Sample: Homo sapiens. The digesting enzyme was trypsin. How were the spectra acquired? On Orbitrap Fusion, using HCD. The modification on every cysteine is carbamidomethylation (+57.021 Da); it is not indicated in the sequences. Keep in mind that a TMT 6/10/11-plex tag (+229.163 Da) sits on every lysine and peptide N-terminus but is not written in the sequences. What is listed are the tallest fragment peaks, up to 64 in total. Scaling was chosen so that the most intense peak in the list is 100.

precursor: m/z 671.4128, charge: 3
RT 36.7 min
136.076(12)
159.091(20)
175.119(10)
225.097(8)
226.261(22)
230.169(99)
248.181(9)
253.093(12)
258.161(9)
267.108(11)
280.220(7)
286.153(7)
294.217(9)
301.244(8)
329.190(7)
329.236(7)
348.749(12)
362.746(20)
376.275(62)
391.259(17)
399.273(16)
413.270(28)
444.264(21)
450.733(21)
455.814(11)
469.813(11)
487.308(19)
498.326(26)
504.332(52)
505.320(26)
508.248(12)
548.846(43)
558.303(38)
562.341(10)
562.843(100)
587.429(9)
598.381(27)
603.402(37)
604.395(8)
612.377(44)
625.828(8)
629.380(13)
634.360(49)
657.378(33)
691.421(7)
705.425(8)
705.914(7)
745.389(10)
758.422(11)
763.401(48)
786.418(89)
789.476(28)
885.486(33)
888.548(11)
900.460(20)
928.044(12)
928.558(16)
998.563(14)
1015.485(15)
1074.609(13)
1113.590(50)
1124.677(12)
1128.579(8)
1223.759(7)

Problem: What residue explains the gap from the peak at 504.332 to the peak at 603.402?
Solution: gap=99.070; residue=valine (V); residue mass=99.068

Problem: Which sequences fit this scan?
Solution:
1) KHTLGEVWVQK (confidence 0.99)

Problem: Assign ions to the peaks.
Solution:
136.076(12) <unknown>
159.091(20) <imm W>
175.119(10) <unknown>
225.097(8) <unknown>
226.261(22) <unknown>
230.169(99) <whole tag>
248.181(9) <unknown>
253.093(12) <unknown>
258.161(9) <unknown>
267.108(11) <unknown>
280.220(7) <unknown>
286.153(7) <unknown>
294.217(9) <b(1)++>
301.244(8) <unknown>
329.190(7) <unknown>
329.236(7) <unknown>
348.749(12) <unknown>
362.746(20) <b(2)++>
376.275(62) <y(1)+>
391.259(17) <unknown>
399.273(16) <unknown>
413.270(28) <b(3)++>
444.264(21) <unknown>
450.733(21) <unknown>
455.814(11) <unknown>
469.813(11) <b(4)++>
487.308(19) <y(2)-NH3+>
498.326(26) <b(5)++>
504.332(52) <y(2)+>
505.320(26) <unknown>
508.248(12) <unknown>
548.846(43) <unknown>
558.303(38) <unknown>
562.341(10) <unknown>
562.843(100) <b(6)++>
587.429(9) <b(1)+>
598.381(27) <unknown>
603.402(37) <y(3)+>
604.395(8) <unknown>
612.377(44) <b(7)++>
625.828(8) <unknown>
629.380(13) <unknown>
634.360(49) <unknown>
657.378(33) <unknown>
691.421(7) <unknown>
705.425(8) <b(8)++>
705.914(7) <unknown>
745.389(10) <unknown>
758.422(11) <unknown>
763.401(48) <unknown>
786.418(89) <unknown>
789.476(28) <y(4)+>
885.486(33) <unknown>
888.548(11) <y(5)+>
900.460(20) <unknown>
928.044(12) <unknown>
928.558(16) <unknown>
998.563(14) <unknown>
1015.485(15) <unknown>
1074.609(13) <y(7)+>
1113.590(50) <unknown>
1124.677(12) <b(6)+>
1128.579(8) <unknown>
1223.759(7) <b(7)+>

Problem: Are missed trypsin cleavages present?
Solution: Count: 1. Location: after K1.

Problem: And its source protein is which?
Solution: 60S ribosomal export protein NMD3 (NMD3, Q96D46), residues 339 to 349.

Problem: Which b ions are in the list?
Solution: b1, b2, b3, b4, b5, b6, b7 and b8.